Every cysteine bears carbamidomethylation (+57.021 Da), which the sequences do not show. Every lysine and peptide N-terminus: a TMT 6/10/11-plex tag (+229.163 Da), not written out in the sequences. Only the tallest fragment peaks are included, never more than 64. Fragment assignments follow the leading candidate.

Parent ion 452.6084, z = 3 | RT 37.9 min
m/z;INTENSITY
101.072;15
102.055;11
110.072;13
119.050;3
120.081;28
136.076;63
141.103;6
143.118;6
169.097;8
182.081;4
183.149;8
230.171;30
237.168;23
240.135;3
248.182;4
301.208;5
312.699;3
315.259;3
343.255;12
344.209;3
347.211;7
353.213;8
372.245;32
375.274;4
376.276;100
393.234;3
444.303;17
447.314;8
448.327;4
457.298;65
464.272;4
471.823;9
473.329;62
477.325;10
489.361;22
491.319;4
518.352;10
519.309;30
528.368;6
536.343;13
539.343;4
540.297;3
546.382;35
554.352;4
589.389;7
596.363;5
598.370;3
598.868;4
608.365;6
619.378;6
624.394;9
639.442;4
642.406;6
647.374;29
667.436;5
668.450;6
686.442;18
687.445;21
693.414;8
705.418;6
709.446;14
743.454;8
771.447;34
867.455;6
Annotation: 376.276 (y1 +K), 489.361 (y2 +I), 546.382 (y3 +G), 709.446 (y4 +Y), 301.208 (b1 +A), 372.245 (b2 +A), 519.309 (b3 +F), 647.374 (b4 +Q), 867.455 (b6 +YG), 528.368 (y3-H2O), 491.319 (a3), 619.378 (a4), 101.072 (Imm-Q), 120.081 (Imm-F), 136.076 (Imm-Y), 230.171 (cleaved tag)
What it could be:
1. AAFQYGIK [99%]
Mods: only the fixed ones; Molecular formula: C59[13C]8H104N12[15N]2O15; Explained intensity: 46%; Bonds covered: 7 of 7; Observed mass: 1354.803 Da; Order not shown by the fragments: none

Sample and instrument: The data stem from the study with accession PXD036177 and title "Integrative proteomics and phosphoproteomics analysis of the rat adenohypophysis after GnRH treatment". The biological material was derived from Rattus norvegicus. Conditions of this sample: material: adenohypophysis; multiplexed conditions: negative control and GnRH (gonadorelin) treated. Protein cleavage by trypsin. Measured on Q Exactive HF (HCD).